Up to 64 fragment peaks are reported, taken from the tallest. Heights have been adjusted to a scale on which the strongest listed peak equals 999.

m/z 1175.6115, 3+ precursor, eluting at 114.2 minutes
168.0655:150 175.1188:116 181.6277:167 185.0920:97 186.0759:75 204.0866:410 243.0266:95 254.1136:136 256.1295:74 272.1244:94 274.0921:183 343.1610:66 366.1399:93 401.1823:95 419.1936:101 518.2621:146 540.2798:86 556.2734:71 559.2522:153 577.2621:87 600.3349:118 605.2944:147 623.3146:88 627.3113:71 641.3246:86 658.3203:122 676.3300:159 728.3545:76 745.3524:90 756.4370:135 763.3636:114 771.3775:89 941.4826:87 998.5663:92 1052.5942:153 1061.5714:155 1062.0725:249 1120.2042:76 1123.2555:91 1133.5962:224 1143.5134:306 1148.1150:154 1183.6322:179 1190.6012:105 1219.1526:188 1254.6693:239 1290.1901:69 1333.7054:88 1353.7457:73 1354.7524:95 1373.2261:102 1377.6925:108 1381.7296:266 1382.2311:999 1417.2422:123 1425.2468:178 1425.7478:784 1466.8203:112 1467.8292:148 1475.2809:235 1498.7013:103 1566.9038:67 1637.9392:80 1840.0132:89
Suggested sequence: ASPSSFVSPSAAAAATPADMAAVLQQVLERPELNK (0.90)
PTMs: none
Monoisotopic mass: 3523.7981 Da
Mass error: +4.1 ppm
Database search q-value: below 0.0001
Taxon: Cricetulus griseus
Precursor neutral mass: 3523.813 Da
Stretches of unproven order: A1-P3, S5-F6, P9-T16, P17-L24, Q25-V27, L28-E29, P31-K35
Matched peaks: 254.1136 (int. SPS-H2O) | 256.1295 (b3) | 272.1244 (int. SPS) | 343.1610 (b4) | 419.1936 (int. PSSF) | 518.2621 (int. PSSFV) | 559.2522 (b6-H2O) | 577.2621 (b6) | 600.3349 (y5) | 605.2944 (int. PSSFVS) | 658.3203 (b7-H2O) | 676.3300 (b7) | 745.3524 (b8-H2O) | 756.4370 (y6) | 763.3636 (b8) | 998.5663 (y8) | 1061.5714 (y19^2) | 1062.0725 (y19^2 isotope) | 1353.7457 (y11) | 1354.7524 (y11 isotope) | 1373.2261 (y27-NH3^2) | 1381.7296 (y27^2) | 1425.2468 (y28^2)

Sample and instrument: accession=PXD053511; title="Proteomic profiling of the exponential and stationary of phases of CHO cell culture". Sample: Cricetulus griseus. Experimental condition: strain: CHO-K1GS (non-antibody producing); material: cell pellet; medium: CD FortiCHO with 4 mM L-glutamine; treatment: cycloheximide before harvest; dose: 100 µg/ml for 5 min; time: 96 h (exponential phase). Enzymatic digestion was performed using trypsin. For these measurements the instrument was Orbitrap Eclipse and fragmentation was done by HCD.